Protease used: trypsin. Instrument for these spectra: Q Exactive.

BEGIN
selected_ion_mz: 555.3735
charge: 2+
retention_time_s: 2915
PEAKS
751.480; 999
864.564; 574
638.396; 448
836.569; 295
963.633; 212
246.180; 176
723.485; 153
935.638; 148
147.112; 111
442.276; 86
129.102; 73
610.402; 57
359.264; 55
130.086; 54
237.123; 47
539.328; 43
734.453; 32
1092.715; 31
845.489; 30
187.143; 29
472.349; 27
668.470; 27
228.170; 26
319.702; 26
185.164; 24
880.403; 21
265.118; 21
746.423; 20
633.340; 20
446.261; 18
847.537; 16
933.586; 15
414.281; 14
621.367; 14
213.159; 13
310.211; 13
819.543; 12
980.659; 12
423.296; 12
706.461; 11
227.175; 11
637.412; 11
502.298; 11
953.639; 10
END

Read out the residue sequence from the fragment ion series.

Precursor record: m/z 555.3735 | charge 2+ | neutral mass 1108.732 Da.

y ladder (C-terminus first), start = water + proton (19.018):
y1 147.112: +128.094 = K
y2 246.180: +99.068 = V
y3 359.264: +113.084 = L/I
y4 472.349: +113.085 = L/I
y6 668.470: +196.121 = perhaps P + V (order unknown)
y? 953.639: +285.169 = a gap, not read here
Delta mass, final y ion to intact peptide (MH+): 156.10 = R

The b-ion series, read from the N-terminus, with a start of 1.007 (one proton):
b? 442.276: +441.269 = a gap, not read here
b? 539.328: +97.052 = P
b? 638.396: +99.068 = V
b? 751.480: +113.084 = L/I
b? 864.564: +113.084 = L/I
b? 963.633: +99.069 = V
What remains between the final b ion and the whole peptide (MH+, less water)? 128.10 = K

Sequence with mass gaps: R[285.169 Da]PVLLVK. L stands for leucine or isoleucine, which have the same mass.

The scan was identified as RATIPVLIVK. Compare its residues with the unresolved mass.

The gap of 285.169 is ATI, calculated 285.169.
The whole peptide comes to 1108.733 Da, against 1108.732 measured.

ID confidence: 99%
What each peak is:
- y1, 147.112
- y2, 246.180
- y3, 359.264
- y4, 472.349
- y6, 668.470
- y9, 953.639
- b4, 442.276
- b5, 539.328
- b6, 638.396
- b6(2+), 319.702
- b7, 751.480
- b8, 864.564
- b9, 963.633
- y1-H2O, 129.102
- y1-NH3, 130.086
- y2-H2O, 228.170
- b6-NH3, 621.367
- b7-NH3, 734.453
- b8-NH3, 847.537
- a4, 414.281
- a6, 610.402
- a7, 723.485
- a8, 836.569
- a9, 935.638
- VL-CO internal, 185.164
- VL internal, 213.159
- LI internal, 227.175
- IPV internal, 310.211
- IPVL internal, 423.296
Further peaks fit a co-eluting peptide: TYVIMGIANK, charge 2, m/z 555.30; its peaks: b2 265.118, y5 502.298, y6 633.340, y7 746.423, y8 845.489